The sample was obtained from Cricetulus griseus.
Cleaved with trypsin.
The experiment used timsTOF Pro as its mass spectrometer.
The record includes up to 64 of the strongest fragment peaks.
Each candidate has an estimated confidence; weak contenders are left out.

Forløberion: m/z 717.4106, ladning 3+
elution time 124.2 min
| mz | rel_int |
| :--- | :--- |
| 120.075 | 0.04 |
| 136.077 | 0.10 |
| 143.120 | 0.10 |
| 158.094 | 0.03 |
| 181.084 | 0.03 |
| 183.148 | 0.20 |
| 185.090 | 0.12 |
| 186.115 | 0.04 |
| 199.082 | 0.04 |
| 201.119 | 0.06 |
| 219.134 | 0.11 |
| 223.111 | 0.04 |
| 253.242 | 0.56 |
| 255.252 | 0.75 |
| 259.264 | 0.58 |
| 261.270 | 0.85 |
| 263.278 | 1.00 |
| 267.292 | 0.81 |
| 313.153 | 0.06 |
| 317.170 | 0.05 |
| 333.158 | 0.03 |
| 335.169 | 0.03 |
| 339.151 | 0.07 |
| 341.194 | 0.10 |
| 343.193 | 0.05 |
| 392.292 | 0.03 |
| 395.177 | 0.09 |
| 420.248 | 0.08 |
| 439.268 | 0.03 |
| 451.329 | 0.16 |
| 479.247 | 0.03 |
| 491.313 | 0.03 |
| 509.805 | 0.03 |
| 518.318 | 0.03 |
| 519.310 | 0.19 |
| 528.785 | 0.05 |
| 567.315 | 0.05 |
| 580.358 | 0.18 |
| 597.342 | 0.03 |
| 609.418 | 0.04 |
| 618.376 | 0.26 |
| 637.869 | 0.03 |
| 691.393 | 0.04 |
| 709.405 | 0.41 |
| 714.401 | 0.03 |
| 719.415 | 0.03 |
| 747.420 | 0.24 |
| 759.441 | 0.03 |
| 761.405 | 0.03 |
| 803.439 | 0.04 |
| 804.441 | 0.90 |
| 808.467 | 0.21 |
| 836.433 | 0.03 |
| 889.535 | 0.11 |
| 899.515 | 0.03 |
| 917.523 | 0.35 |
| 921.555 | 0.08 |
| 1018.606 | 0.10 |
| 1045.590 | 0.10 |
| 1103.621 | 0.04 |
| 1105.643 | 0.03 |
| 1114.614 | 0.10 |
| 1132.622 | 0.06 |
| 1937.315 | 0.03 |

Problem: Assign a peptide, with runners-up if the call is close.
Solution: [TMTpro]-DVVEGLQSPLVEEK[TMTpro], probability 0.95

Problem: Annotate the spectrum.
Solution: y2 = 580.36 | y3 = 709.41 | y4 = 808.47 | y5 = 921.56 | y6 = 1018.61 | y6^2 = 509.81 | y7 = 1105.64 | b2 = 519.31 | b3 = 618.38 | b4 = 747.42 | b5 = 804.44 | b6 = 917.52 | b7 = 1045.59 | b8 = 1132.62 | y3-H2O = 691.39 | b6-H2O = 899.52 | b8-H2O = 1114.61 | a2 = 491.31 | a6 = 889.54 | int(QSP) = 313.15

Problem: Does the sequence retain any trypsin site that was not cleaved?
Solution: None.

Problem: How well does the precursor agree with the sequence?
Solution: A theoretical m/z of 717.4115 puts the error at -1.3 ppm.

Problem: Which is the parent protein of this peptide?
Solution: Acyl-coenzyme A thioesterase 1 (A0A8C2LW48), residues 334 to 347 (other genes whose proteins hold it: 4).

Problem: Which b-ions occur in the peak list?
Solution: b2, b3, b4, b5, b6, b7 and b8.